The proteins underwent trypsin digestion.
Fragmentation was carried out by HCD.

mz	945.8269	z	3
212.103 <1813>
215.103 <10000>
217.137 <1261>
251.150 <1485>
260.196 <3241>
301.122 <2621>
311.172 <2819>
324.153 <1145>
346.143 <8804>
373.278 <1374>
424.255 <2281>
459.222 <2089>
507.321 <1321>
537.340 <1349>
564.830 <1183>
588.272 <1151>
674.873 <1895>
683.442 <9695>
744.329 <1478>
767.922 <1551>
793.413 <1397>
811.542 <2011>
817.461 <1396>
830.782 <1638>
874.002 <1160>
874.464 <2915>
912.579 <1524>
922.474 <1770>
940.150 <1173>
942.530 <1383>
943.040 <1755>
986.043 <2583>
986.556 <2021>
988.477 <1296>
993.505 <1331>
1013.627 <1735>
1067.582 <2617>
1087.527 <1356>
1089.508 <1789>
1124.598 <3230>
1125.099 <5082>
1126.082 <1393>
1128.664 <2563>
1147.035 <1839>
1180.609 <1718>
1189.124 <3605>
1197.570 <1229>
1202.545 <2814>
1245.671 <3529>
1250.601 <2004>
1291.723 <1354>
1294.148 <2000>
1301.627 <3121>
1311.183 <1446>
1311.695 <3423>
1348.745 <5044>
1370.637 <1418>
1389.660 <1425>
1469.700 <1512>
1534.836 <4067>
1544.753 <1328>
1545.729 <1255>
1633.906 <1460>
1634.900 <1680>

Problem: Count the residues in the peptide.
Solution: Number of residues: 25.

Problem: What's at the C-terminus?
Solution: Lysine (K).

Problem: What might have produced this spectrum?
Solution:
1. DVMLENYSHLVSVGYDTTKPNVIIK (almost certain, 99%)

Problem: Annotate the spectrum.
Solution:
y2 260.196
y3 373.278
y6 683.442
y7 811.542
y8 912.579
y9 1013.627
y9++ 507.321
y10 1128.664
y10++ 564.830
y11 1291.723
y12 1348.745
y12++ 674.873
y14 1534.836
y14++ 767.922
y15 1633.906
y15++ 817.461
y16++ 874.002
y17++ 942.530
y18++ 986.043
y19++ 1067.582
y20++ 1124.598
y21++ 1189.124
y22++ 1245.671
y22+++ 830.782
y23++ 1311.183
b2 215.103
b3 346.143
b4 459.222
b5 588.272
b10 1202.545
b11 1301.627
b14 1544.753
y21-NH3++ 1180.609
b12-H2O 1370.637
b13-H2O 1469.700
precursor-NH3+++ 940.150
PN internal 212.103
HL internal 251.150
PNV internal 311.172
PNVI internal 424.255
PNVII internal 537.340
y20++ M+1 1125.099
y23++ M+1 1311.695
y15 M+1 1634.900